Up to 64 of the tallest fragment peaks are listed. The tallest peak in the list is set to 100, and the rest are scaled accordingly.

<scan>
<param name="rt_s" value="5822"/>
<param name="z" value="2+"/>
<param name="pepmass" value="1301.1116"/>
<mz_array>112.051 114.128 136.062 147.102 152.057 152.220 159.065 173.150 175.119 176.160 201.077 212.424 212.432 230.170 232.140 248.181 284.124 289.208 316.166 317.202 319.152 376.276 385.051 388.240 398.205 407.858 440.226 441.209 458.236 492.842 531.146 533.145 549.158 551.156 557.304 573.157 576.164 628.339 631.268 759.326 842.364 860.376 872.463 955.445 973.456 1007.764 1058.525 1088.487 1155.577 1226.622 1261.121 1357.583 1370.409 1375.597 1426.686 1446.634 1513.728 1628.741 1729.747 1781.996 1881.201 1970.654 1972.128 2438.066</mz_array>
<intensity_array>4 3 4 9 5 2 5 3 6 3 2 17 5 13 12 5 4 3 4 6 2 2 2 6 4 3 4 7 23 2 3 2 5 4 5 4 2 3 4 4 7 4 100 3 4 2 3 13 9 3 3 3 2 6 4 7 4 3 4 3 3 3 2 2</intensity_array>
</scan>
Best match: (+229.16)-SAY(+79.97)QTIDSAEAPADPFAVPEGR
Match probability: 99%
Mods: a TMT 6/10/11-plex tag on the N-terminus and phosphorylation on Y3
Molecular formula: C108[13C]4H171N27[15N]O41P
Calculated mass: 2600.1999 Da
Share of listed intensity explained: 69%
Bond coverage: 17 of 21
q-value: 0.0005
Protein: Type-1 angiotensin II receptor-associated protein (AGTRAP, Q6RW13)
Position in protein: 131-152
Protein's organism: Homo sapiens
Precursor neutral mass: 2600.209 Da
Residues whose order the peaks leave open: A9-E10, A13-D14, P15-F16, P19-E20
Explained peaks: 872.463 = y8+, 458.236 = y4+, 1088.487 = b7+, 230.170 = whole tag, 232.140 = y2+, 1155.577 = y11+, 1446.634 = b11+, 441.209 = y4-NH3+, 842.364 = b5-H2O+, 317.202 = b1+, 175.119 = y1+, 388.240 = b2+, 1375.597 = b10+, 557.304 = y5+, 860.376 = b5+, 759.326 = b4+, 316.166 = int PFA, 631.268 = b3+, 973.456 = b6+, 440.226 = y4-H2O+, 284.124 = int PAD, 1729.747 = b14+, 1513.728 = y15+, 1426.686 = y14+, 955.445 = b6-H2O+, 628.339 = y6+, 1628.741 = y16+, 1226.622 = y12+, 289.208 = a1+, 1058.525 = y10+, 1357.583 = b10-H2O+

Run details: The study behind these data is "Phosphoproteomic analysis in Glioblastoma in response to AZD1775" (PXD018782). Species sampled: Homo sapiens. Sample conditions: strain: patient-derived xenograft line GBM22; material: glioblastoma xenograft tumour tissue; health: glioblastoma; method: TMT6plex labelling. Protein digestion was performed with trypsin. Fragmented by HCD.